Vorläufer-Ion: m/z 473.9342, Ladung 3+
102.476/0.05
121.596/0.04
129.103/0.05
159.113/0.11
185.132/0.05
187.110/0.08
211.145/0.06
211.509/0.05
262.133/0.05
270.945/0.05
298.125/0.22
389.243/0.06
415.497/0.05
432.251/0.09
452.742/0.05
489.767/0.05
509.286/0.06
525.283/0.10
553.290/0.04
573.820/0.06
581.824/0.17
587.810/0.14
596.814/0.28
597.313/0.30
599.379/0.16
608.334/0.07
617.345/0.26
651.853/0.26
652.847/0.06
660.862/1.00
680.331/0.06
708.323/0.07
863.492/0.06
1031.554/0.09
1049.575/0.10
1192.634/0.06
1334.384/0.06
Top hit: unassigned
Precursor neutral mass: 1418.781 Da

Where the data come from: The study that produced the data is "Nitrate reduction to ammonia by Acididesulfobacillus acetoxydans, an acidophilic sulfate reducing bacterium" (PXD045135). The material is from Acididesulfobacillus acetoxydans. Conditions of this sample: strain: DSM 29876; material: cells; medium: anoxic basal medium with glycerol and yeast extract; time: mid-exponential phase; treatment: nitrate as electron acceptor (20 mM nitrate). The protein sample was treated with trypsin for digestion. Acquisition details: instrument Orbitrap Exploris 480, fragmentation HCD.